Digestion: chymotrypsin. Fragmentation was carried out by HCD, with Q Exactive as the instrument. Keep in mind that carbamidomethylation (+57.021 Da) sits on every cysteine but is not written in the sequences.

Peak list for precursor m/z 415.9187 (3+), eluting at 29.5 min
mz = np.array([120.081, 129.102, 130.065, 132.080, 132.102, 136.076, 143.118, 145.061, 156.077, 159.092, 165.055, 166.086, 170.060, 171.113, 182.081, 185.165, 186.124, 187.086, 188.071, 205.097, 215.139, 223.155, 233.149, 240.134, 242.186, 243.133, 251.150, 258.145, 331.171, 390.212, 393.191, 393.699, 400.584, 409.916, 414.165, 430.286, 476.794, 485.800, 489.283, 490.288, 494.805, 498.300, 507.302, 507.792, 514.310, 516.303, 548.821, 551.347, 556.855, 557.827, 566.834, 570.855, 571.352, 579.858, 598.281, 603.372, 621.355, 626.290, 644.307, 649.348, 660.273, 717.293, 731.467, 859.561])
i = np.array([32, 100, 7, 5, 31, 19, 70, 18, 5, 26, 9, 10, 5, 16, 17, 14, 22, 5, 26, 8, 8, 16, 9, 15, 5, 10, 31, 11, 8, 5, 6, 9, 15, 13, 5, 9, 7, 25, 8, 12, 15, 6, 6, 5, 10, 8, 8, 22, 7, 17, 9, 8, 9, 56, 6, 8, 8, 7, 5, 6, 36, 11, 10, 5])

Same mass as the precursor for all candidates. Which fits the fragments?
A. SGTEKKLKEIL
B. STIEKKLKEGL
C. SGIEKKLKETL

SGIEKKLKETL, listed as C. Matched b and y fragment ions: 5 for A, 3 for B and 14 for C.

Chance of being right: 99%
Fragment assignments: 132.102 = y1; 145.061 = b2; 215.139 = y2-H2O; 233.149 = y2; 240.134 = b3-H2O; 258.145 = b3; 409.916 = precursor-H2O(3+); 430.286 = y7(2+); 485.800 = y8-H2O(2+); 490.288 = y4; 494.805 = y8(2+); 498.300 = b9-H2O(2+); 507.302 = b9(2+); 548.821 = b10-H2O(2+); 551.347 = y9(2+); 557.827 = b10(2+); 570.855 = y10-H2O(2+); 571.352 = y10-H2O(2+)+i; 579.858 = y10(2+); 603.372 = y5; 731.467 = y6; 859.561 = y7